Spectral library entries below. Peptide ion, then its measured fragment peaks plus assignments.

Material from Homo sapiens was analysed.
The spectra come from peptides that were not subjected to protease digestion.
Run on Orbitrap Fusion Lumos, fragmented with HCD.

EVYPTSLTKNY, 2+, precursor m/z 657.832
(120.08,0.22)
(129.10,0.53)
(136.08,1.00) = imm(Y)
(138.06,0.11)
(168.07,0.10)
(171.11,0.12) = internal PT-CO
(178.21,0.20)
(182.08,0.15) = y1+
(183.11,0.14)
(199.11,0.15) = internal PT
(201.12,0.50) = a2+
(211.11,0.12) = b2-H2O+
(226.12,0.10)
(229.12,0.47) = b2+
(230.15,0.10) = internal TK
(263.14,0.10) = internal VY
(274.09,0.13)
(286.14,0.10) = internal PTS
(329.15,0.11)
(381.21,0.12)
(424.22,0.15) = y3+
(444.19,0.38)
(453.74,0.10)
(462.24,0.38) = y8++
(491.80,0.17)
(543.78,0.12) = y9++
(566.18,0.11)
(622.31,0.16)
(628.37,0.13) = internal PTSLTK
(640.22,0.09)
(643.31,0.11)
(725.39,0.21) = y6+
(791.43,0.09)
(826.43,0.10) = y7+
(890.87,0.10)
(905.48,0.11) = y8-H2O+
(906.47,0.11) = y8-NH3+
(923.48,0.67) = y8+
(1086.55,0.23) = y9+
(1116.57,0.09)
How sure: 0.99

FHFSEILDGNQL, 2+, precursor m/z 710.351
(120.08,0.35) = imm(F)
(133.09,0.25)
(133.78,0.12)
(136.08,0.17)
(144.95,0.13)
(148.04,0.12)
(153.85,0.12)
(177.11,0.17)
(178.22,0.22)
(179.76,0.12)
(226.08,0.17)
(240.12,0.14)
(242.15,0.23) = y2-H2O+
(243.13,0.30) = y2-NH3+
(245.20,0.14)
(260.16,0.22) = y2+
(272.62,0.12)
(283.10,0.18)
(283.14,0.16)
(285.13,0.80) = b2+
(287.10,0.13) = internal DGN
(341.24,0.19)
(351.16,0.15)
(372.91,0.16)
(392.27,0.16)
(393.10,0.14)
(432.20,0.31) = b3+
(438.81,0.16)
(559.30,0.18)
(562.85,0.17)
(630.27,0.20) = b5-H2O+
(637.32,0.26)
(648.28,0.43) = b5+
(692.46,0.50)
(733.37,0.18) = a6+
(761.36,1.00) = b6+
(831.23,0.16)
(856.43,0.25) = b7-H2O+
(874.45,0.45) = b7+
(989.47,0.49) = b8+
How sure: 0.99

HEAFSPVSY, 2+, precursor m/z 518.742
(110.07,0.10) = imm(H)
(136.08,0.22) = imm(Y)
(165.05,0.18)
(167.06,0.03)
(169.13,0.05) = internal PV-CO
(182.08,0.78) = y1+
(197.13,0.04) = internal PV
(217.08,0.04)
(223.11,0.21)
(239.11,0.04) = a2+
(245.08,0.03)
(251.10,0.09) = y2-H2O+
(266.15,0.04) = internal SPV-H2O
(267.11,0.22) = b2+
(269.11,1.00) = y2+
(284.16,0.09) = internal SPV
(299.06,0.14)
(320.13,0.07) = b3-H2O+
(321.16,0.10)
(326.15,0.09) = b6-H2O++
(335.15,0.08) = b6++
(338.15,0.12) = b3+
(373.14,0.04)
(415.04,0.04)
(428.20,0.05) = b8++
(447.22,0.04) = y4-H2O+
(457.22,0.04) = a4+
(465.23,0.03) = y4+
(468.75,0.10)
(485.21,0.18) = b4+
(544.25,0.05) = a5+
(554.24,0.61) = b5-H2O+
(572.25,0.81) = b5+
(651.29,0.06) = b6-H2O+
(669.30,0.08) = b6+
(740.37,0.24) = a7+
(750.36,0.08) = b7-H2O+
(768.37,0.62) = b7+
(837.39,0.15) = b8-H2O+
(855.40,0.12) = b8+
How sure: 0.99

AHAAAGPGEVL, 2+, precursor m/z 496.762
(110.07,0.08) = imm(H)
(120.08,0.11)
(129.10,0.08)
(132.10,0.14) = y1+
(136.08,0.05)
(158.07,0.07)
(166.05,0.27)
(166.09,0.06)
(173.09,0.08)
(186.06,0.08)
(209.10,0.07) = b2+
(231.17,0.18) = y2+
(237.09,0.21)
(267.11,0.07)
(280.14,0.08) = b3+
(284.12,0.10) = internal PGE
(288.65,0.05) = b7++
(317.16,0.08) = b8++
(341.14,0.06) = internal GPGE
(351.18,0.12) = b4+
(362.18,0.04)
(367.68,0.04)
(381.68,0.09) = b9++
(414.73,0.05)
(422.21,0.21) = b5+
(438.13,0.04)
(463.23,0.05)
(479.24,0.42) = b6+
(621.34,0.06)
(628.31,0.06)
(633.31,0.23) = b8+
(645.34,0.04)
(652.34,0.04)
(734.36,0.13) = a9+
(744.34,0.05) = b9-H2O+
(756.37,0.11)
(762.35,1.00) = b9+
(827.40,0.05)
(861.42,0.16) = b10+
(874.48,0.04)
How sure: 0.99